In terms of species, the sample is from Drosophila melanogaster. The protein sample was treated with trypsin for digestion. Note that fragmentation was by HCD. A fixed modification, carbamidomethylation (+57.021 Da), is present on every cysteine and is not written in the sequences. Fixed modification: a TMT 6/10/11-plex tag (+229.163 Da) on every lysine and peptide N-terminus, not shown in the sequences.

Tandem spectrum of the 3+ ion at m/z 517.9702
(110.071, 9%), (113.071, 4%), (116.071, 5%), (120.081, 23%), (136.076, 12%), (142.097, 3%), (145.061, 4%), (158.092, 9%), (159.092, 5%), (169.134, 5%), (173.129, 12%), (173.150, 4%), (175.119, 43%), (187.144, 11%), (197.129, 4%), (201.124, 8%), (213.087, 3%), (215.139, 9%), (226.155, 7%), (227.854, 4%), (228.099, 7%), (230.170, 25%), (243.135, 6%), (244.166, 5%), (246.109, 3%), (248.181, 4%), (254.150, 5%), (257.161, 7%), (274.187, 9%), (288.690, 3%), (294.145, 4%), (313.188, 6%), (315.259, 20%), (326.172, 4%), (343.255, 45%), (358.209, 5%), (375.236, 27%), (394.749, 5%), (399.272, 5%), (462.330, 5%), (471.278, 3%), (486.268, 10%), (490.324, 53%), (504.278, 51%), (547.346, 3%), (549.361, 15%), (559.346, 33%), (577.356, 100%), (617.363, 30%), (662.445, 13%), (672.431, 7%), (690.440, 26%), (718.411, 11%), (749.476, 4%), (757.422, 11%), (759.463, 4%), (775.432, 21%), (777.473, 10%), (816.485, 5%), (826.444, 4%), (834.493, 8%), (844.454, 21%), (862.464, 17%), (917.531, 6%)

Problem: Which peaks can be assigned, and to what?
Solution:
- y1, 175.12
- y2, 274.19
- y3, 375.24
- y4, 504.28
- y5, 617.36
- y6, 718.41
- y7, 775.43
- y8, 862.46
- b1, 343.26
- b2, 490.32
- b3, 577.36
- b4, 690.44
- b5, 777.47
- b6, 834.49
- y1-NH3, 158.09
- y2-NH3, 257.16
- y3-NH3, 358.21
- y4-H2O, 486.27
- y7-H2O, 757.42
- y8-H2O, 844.45
- b3-H2O, 559.35
- b4-H2O, 672.43
- b5-H2O, 759.46
- b6-H2O, 816.49
- b7-H2O, 917.53
- a1, 315.26
- a2, 462.33
- a3, 549.36
- a4, 662.45
- a5, 749.48
- internal-SG, 145.06
- internal-SL-CO, 173.13
- internal-TL-CO, 187.14
- internal-TL-H2O, 197.13
- internal-SL, 201.12
- internal-TL, 215.14
- internal-SGT-H2O, 228.10
- internal-LE, 243.14
- internal-SGT, 246.11
- immonium F, 120.08
- intact tag, 230.17

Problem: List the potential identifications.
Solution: IFSLSGTLETVR - 99%

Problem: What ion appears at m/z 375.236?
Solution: You are looking at y3 at m/z 375.236, which corresponds to the last 3 residues (TVR), charge 1+.